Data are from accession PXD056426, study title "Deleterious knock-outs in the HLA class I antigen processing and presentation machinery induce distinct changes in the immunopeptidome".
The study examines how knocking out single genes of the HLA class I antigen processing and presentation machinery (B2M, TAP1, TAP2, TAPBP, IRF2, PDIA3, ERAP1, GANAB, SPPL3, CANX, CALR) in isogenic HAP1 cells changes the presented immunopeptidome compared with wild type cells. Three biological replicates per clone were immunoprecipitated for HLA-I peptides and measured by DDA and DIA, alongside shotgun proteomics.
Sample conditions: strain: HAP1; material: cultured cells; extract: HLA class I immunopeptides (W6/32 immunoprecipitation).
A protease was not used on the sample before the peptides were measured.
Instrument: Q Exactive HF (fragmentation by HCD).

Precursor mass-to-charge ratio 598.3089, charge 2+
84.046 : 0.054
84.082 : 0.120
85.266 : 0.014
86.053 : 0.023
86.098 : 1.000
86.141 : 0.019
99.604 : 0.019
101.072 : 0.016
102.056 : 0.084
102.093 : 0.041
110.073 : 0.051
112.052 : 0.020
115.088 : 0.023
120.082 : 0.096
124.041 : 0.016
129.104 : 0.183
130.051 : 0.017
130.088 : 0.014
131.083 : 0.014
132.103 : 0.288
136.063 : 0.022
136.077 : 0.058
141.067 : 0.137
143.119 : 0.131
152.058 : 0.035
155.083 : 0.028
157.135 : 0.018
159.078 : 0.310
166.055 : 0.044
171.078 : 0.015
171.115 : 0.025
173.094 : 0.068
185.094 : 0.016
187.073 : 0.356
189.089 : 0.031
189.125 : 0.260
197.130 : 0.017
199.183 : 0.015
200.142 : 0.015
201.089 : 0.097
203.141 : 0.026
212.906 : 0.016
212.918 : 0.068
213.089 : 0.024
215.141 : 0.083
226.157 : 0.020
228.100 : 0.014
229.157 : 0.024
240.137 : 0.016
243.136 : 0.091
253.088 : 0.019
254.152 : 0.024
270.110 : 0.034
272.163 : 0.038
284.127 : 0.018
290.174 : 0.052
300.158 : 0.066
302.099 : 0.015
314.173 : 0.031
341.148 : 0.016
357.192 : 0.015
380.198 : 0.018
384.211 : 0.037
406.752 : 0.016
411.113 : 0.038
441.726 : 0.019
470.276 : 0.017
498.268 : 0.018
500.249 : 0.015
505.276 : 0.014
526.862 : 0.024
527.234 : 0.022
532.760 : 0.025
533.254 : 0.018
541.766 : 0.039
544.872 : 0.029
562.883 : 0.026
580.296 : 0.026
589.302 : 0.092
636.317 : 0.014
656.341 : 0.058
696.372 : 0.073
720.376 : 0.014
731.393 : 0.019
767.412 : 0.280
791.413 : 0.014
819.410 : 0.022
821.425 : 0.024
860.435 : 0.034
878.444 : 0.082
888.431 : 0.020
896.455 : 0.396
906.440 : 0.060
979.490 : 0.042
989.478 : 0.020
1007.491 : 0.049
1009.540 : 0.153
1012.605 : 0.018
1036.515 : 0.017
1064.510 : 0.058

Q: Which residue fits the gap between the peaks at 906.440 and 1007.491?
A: A difference of 101.051 is observed; it matches threonine (T), residue mass 101.048.

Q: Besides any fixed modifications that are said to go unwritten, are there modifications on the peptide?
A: No modification to report.

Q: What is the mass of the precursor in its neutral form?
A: 1194.603 Da, the result of (m/z minus 1.00728) times 2.

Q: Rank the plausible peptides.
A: GEIEARYSTGL
Certainty: 0.99

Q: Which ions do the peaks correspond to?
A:
132.103  y1+ +L
189.125  y2+ +G
290.174  y3+ +T
696.372  y6+ +RYS
767.412  y7+ +A
384.211  y7++
896.455  y8+ +E
1009.540  y9+ +I
505.276  y9++
187.073  b2+ +GE
300.158  b3+ +I
656.341  b6+ +EAR
819.410  b7+ +Y
906.440  b8+ +S
1007.491  b9+ +T
1064.510  b10+ +G
532.760  b10++
171.115  y2-H2O+
878.444  y8-H2O+
888.431  b8-H2O+
989.478  b9-H2O+
159.078  a2+
272.163  a3+
791.413  a7+
979.490  a9+
1036.515  a10+
589.302  p-H2O++
171.078  internal ST-H2O
173.094  internal EA-CO
189.089  internal ST
201.089  internal EA
215.141  internal EI-CO
243.136  internal EI
314.173  internal IEA
357.192  internal EAR
470.276  internal IEAR
84.046  imm. E-H2O
86.098  imm. L/I
102.056  imm. E
136.077  imm. Y
533.254  b10++ isotope

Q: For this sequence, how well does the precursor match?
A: A theoretical m/z of 598.3013 puts the error at +12.7 ppm.

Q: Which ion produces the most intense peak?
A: m/z 86.098 is labelled imm. L/I, which refers to the immonium ion of leucine or isoleucine.

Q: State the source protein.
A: Chromosome transmission fidelity protein 8 homolog (CHTF8, P0CG13), residues 24 to 34.

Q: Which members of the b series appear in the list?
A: b2, b3, b6, b7, b8, b9 and b10.